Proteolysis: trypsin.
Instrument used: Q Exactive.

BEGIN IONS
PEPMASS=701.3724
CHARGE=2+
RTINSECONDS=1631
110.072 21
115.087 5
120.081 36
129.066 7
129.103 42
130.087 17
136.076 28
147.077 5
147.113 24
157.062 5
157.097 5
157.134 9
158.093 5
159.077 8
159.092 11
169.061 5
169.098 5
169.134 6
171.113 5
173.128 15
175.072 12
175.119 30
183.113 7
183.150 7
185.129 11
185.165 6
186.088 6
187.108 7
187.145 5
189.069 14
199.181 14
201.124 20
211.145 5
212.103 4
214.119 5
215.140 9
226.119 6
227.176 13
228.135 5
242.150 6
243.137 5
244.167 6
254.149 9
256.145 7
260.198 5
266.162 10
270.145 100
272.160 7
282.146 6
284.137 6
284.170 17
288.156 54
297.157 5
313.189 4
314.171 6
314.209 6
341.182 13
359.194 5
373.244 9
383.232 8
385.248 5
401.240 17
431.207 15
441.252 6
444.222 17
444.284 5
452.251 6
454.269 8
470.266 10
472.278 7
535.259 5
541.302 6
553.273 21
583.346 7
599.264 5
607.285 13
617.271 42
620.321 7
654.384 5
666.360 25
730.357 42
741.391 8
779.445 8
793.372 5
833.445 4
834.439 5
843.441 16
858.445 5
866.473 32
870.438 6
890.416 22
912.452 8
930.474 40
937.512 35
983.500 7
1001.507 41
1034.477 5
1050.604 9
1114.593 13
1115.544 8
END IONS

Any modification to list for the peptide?
Yes. The peptide carries the following: oxidation on M11.

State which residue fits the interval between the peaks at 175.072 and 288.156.
The distance between the peaks is 113.084, which fits the residue mass of leucine or isoleucine (L/I), 113.084.

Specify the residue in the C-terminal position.
Lysine, i.e. K.

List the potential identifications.
SSLLASILGEM(ox)HK
Est. probability: 99%

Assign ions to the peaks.
110.072 [imm. H] | 129.103 [y1-H2O] | 130.087 [y1-NH3] | 147.077 [a2] | 147.113 [y1] | 157.062 [b2-H2O] | 157.134 [internal LA-CO] | 159.077 [internal AS] | 171.113 [internal LG] | 173.128 [internal SL-CO] | 175.072 [b2] | 183.113 [internal SL-H2O] | 185.129 [internal LA] | 199.181 [internal LL-CO] | 201.124 [internal SL] | 227.176 [internal LL] | 254.149 [internal LAS-H2O] | 266.162 [y2-H2O] | 270.145 [b3-H2O] | 272.160 [internal LAS] | 284.170 [y2] | 288.156 [b3] | 314.209 [internal SLL] | 373.244 [a4] | 383.232 [b4-H2O] | 385.248 [internal SLLA] | 401.240 [b4] | 431.207 [y3] | 444.284 [a5] | 454.269 [b5-H2O] | 472.278 [b5] | 541.302 [b6-H2O] | 553.273 [y5-CH4SO] | 599.264 [y5-H2O] | 617.271 [y5] | 654.384 [b7-H2O] | 666.360 [y6-CH4SO] | 730.357 [y6] | 779.445 [y7-CH4SO] | 843.441 [y7] | 866.473 [y8-CH4SO] | 930.474 [y8] | 937.512 [y9-CH4SO] | 983.500 [y9-H2O] | 1001.507 [y9] | 1114.593 [y10]